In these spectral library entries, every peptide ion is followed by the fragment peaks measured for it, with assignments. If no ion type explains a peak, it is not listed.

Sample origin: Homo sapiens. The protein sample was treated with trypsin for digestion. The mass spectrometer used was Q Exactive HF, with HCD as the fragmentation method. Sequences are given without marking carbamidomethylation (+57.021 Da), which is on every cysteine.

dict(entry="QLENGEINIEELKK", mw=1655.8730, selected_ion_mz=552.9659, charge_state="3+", ions=[(101.071,1727,"a1"),(102.055,8588,"immonium E"),(129.102,9999,"y1-H2O"),(130.087,3789,"y1-NH3"),(147.113,6288,"y1"),(214.155,3142,"a2"),(225.123,2920,"b2-NH3"),(275.208,1731,"y2"),(517.336,1649,"y4"),(525.233,2071,"b5-NH3"),(646.380,4514,"y5"),(653.285,5175,"b6-H2O"),(759.460,2588,"y6"),(856.471,1666,"y7-NH3"),(873.509,5146,"y7"),(880.419,2160,"b8-H2O"),(986.586,1965,"y8")])
Conf.: 99%

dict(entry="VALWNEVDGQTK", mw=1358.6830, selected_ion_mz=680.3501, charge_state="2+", ions=[(129.102,6054,"y1-H2O"),(130.086,1393,"y1-NH3"),(143.118,4360,"a2"),(147.113,2939,"y1"),(159.092,8388,"immonium W"),(171.113,9960,"b2"),(248.160,1467,"y2"),(272.175,2842,"int LW-CO"),(284.197,3535,"b3"),(300.171,2337,"int LW"),(343.161,1163,"int NEV"),(433.240,4682,"y4"),(548.268,4616,"y5"),(647.335,4528,"y6"),(776.381,2824,"y7"),(873.397,1265,"y8-NH3"),(890.422,9999,"y8"),(1076.499,7494,"y9"),(1189.582,1911,"y10")])
Conf.: 99%

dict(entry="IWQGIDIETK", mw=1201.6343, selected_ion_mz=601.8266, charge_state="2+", ions=[(101.071,5119,"immonium Q"),(102.056,3918,"immonium E"),(129.102,8649,"y1-H2O"),(130.086,3328,"y1-NH3"),(147.112,7135,"y1"),(159.091,9759,"immonium W"),(248.160,5160,"y2"),(272.175,8258,"a2"),(300.170,6721,"b2"),(490.282,3170,"y4"),(775.421,9999,"y7"),(885.464,2440,"y8-H2O"),(886.450,7913,"y8-NH3"),(903.479,5078,"y8")])
Conf.: 99%